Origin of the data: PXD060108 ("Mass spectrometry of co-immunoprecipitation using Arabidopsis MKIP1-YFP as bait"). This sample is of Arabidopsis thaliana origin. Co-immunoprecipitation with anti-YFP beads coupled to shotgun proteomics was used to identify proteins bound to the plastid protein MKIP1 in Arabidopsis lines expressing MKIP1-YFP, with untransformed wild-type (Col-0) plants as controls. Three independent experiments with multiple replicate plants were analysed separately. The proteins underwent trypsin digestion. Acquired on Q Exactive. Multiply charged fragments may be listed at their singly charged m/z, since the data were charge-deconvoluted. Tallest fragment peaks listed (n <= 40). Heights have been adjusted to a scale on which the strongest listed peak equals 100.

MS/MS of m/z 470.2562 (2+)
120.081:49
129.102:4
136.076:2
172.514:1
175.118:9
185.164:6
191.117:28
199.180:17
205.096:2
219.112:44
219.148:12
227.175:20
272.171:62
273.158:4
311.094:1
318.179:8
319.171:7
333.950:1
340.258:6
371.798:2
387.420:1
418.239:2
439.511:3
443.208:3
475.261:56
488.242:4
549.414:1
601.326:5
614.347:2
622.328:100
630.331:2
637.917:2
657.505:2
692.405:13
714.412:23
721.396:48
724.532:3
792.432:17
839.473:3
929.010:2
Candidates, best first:
1. FAVFGVGSR (confidence 99%)
Chemical formula: C44H66N12O11; Monoisotopic mass: 938.4974 Da; Precursor error: +0.5 ppm; Explained intensity: 64%; Cleavages seen: 7 of 8; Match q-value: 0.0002; Stretches of unproven order: G7-S8
Peak labels:
120.081 imm F
175.118 y1+
191.117 a2+
205.096 int. FG
219.112 b2+
318.179 b3+
319.171 y3+
418.239 y4+
475.261 y5+
622.328 y6+
721.396 y7+
792.432 y8+